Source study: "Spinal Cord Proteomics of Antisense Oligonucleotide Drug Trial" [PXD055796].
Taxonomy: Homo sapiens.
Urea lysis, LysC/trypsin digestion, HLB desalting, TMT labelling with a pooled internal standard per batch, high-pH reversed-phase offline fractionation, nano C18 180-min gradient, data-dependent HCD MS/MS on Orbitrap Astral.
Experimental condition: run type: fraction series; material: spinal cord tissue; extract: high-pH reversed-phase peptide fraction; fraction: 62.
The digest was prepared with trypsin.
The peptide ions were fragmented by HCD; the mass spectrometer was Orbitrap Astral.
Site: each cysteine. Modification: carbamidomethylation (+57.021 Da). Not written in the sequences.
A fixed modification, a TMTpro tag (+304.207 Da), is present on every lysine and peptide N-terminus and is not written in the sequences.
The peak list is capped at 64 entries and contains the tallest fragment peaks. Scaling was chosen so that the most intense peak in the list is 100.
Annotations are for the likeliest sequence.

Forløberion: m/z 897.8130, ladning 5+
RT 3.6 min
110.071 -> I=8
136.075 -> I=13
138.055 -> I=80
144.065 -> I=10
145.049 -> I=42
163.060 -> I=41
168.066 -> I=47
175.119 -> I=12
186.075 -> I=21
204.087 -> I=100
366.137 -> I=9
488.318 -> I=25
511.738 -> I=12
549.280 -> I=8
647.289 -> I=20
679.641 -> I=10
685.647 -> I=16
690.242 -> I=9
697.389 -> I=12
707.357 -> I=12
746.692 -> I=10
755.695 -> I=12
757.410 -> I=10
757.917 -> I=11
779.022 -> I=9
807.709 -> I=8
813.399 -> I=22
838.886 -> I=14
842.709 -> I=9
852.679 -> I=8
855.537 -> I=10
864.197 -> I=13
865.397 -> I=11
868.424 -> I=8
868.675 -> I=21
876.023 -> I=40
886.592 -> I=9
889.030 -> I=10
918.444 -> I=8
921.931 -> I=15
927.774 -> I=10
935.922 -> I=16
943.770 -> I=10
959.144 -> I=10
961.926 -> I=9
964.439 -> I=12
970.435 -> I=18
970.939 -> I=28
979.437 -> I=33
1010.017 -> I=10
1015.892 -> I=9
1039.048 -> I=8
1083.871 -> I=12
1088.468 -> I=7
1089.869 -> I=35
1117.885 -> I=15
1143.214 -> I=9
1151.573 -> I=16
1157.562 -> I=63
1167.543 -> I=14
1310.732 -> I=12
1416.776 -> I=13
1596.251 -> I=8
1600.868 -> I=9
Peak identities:
- 175.119: y1
- 488.318: y4
- 1310.732: y12
- 549.280: b2
- 707.357: b4
- 838.886: b12^2
- 935.922: b14^2
- 979.437: b15^2
- 685.647: b16^3
- 755.695: b18^3
- 970.435: b15-18^2
- 1167.543: b19-18^2
- 138.055: HexNAc fragment
- 144.065: HexNAc fragment
- 168.066: HexNAc-2H2O
- 186.075: HexNAc-H2O
- 204.087: HexNAc
- 366.137: HexHexNAc
- 868.424: Y1^4
- 1089.869: Y0^3
- 1157.562: Y1^3
- 110.071: immonium H
- 136.075: immonium Y
- 868.675: Y1^4 13C
- 970.939: b15-18^2 13C
Candidate peptides:
#1 DEGTYTCALHHSGHSPPISSQN[Glycan:HexNAc2Hex5]VTVLR isolated at M+1 (90%)
PTMs: an N-glycan of composition HexNAc2Hex5 on N22
Chemical formula: C179[13C]7H296N42[15N]2O81S
Calculated monoisotopic mass: 4483.0292 Da
Backbone bonds with an ion: 9 of 26
Taxon: Homo sapiens